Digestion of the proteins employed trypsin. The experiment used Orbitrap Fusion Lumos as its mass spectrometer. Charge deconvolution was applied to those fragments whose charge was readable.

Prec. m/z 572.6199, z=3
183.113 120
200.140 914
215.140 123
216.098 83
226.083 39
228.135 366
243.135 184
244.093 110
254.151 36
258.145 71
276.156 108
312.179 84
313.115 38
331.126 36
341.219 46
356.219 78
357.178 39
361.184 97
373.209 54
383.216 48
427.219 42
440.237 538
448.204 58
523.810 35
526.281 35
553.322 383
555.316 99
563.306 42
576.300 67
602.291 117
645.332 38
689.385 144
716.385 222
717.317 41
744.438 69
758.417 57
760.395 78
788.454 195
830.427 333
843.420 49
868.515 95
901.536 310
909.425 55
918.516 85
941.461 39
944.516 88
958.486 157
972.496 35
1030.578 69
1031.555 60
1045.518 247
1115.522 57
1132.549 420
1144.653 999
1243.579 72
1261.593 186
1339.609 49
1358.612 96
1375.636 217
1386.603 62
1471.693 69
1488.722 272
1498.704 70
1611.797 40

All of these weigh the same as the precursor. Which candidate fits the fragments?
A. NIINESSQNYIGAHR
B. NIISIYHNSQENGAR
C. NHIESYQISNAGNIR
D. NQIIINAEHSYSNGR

Answer: A

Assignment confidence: 99%
Assigned peaks:
* 200.140 = a2
* 216.098 = int(SQ)
* 226.083 = int(NE-H2O)
* 228.135 = b2
* 244.093 = int(NE)
* 312.179 = y2
* 313.115 = int(NES-H2O)
* 331.126 = int(NES)
* 341.219 = b3
* 357.178 = int(INE)
* 383.216 = y3
* 440.237 = y4
* 553.322 = y5
* 716.385 = y6
* 830.427 = y7
* 941.461 = y8-NH3
* 958.486 = y8
* 1045.518 = y9
* 1115.522 = y10-NH3
* 1132.549 = y10
* 1243.579 = y11-H2O
* 1261.593 = y11
* 1358.612 = y12-NH3
* 1375.636 = y12
* 1471.693 = y13-NH3
* 1488.722 = y13